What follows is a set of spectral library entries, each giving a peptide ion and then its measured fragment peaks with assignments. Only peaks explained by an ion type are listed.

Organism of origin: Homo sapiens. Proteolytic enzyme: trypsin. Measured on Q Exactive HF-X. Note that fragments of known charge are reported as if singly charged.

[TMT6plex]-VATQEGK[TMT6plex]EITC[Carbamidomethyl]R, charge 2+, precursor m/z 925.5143
175.119 6 y1
230.171 24 tag ion
301.244 11 a1
329.239 14 b1
335.150 2 y2
400.276 7 b2
436.198 2 y3
501.324 4 b3
549.282 5 y4
629.384 2 b4
758.426 4 b5
916.511 4 parent-H2O++
917.005 11 parent-NH3++
1092.606 9 y7
1172.706 2 b7
1221.649 3 y8
1273.753 1 a8
1301.749 6 b8
1332.681 1 y9-NH3
1349.709 3 y9
1414.833 3 b9
1450.755 5 y10
1504.763 2 y11-NH3
1521.792 12 y11
1850.026 100 parent
Probability: 99%

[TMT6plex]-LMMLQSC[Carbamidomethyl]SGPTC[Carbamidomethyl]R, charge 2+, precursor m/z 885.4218
112.087 7 imm(R-NH3)
133.043 5 imm(C(cam))
158.093 5 y1-NH3
175.119 23 y1
230.171 100 tag ion
315.260 32 a1
318.124 9 y2-NH3
335.150 6 y2
343.255 50 b1
446.300 7 a2
474.296 44 b2
516.225 10 y4-NH3
533.252 6 y4
573.247 10 y5-NH3
577.342 7 a3
590.273 9 y5
605.336 34 b3
677.305 7 y6
718.421 21 b4
846.480 16 b5
924.369 13 y8
1035.406 5 y9-NH3
1052.428 13 y9
1165.512 18 y10
1180.577 5 b8
Probability: 99%